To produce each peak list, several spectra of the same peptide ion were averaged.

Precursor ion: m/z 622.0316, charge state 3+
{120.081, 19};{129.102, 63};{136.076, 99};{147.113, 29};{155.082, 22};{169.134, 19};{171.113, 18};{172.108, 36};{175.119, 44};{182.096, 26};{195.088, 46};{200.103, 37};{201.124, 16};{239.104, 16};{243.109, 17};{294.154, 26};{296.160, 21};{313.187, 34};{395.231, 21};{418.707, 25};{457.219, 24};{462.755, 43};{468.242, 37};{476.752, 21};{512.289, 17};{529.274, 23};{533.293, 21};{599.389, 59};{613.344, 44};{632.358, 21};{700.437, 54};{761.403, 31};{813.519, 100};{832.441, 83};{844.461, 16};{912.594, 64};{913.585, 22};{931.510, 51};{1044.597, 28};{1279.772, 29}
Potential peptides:
1. HGVYKPGNVVLTPTILR: very strong
Mods: none
Molecular formula: C86H142N24O22
Matched intensity: 50%
Protein: Fructose-bisphosphate aldolase class 2 (fbaA, P0AB71)
Taxon: Escherichia coli
Order not fixed by the main ion series: H1-G2, P6-V9, P13-L16
Fragment assignments: 175.12: y1, 599.39: y5, 700.44: y6, 813.52: y7, 912.59: y8, 1279.77: y12, 195.09: b2, 294.15: b3, 457.22: b4, 476.75: b9^2, 418.71: b8-NH3^2, 468.24: b9-NH3^2, 155.08: int. PG, 313.19: int. NVV, 136.08: imm(Y), 913.59: y8+i

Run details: Species: Escherichia coli. Fragmentation was carried out by HCD.